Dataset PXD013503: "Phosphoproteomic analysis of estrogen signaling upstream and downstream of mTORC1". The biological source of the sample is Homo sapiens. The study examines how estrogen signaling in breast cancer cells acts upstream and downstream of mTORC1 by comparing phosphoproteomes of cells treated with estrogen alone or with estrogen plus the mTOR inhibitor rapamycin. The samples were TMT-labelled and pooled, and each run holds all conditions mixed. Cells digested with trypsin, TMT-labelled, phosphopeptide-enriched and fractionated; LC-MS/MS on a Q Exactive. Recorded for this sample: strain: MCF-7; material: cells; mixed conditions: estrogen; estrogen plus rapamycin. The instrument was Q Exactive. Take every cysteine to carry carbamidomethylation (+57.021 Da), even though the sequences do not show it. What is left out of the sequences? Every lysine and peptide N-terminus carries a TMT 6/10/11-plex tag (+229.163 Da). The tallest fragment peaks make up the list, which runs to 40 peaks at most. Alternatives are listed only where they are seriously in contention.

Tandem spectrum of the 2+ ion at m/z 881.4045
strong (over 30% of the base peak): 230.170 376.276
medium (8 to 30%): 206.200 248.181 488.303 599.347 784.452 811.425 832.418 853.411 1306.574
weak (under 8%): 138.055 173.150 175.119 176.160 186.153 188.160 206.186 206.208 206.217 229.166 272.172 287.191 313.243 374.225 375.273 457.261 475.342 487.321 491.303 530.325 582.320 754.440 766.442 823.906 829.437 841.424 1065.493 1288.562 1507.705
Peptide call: GSRS(ph)PDACMDK
Match probability: 99%
Other contenders: -
Modifications: phosphorylation on S4 | Calculated mass: 1760.7993 Da | Share of listed intensity explained: 63% | Taxon: Homo sapiens | Residues the ladder does not order: P5-D6, A7-M9
Identified fragments: cleaved tag (230.170), y1 (376.276), b4-98 (599.347), precursor-98^2 (832.418), y5 (853.411), b6-98 (811.425), b10-98 (1288.562), b3 (530.325), y7 (1065.493), y2 (491.303), b1 (287.191), b2 (374.225)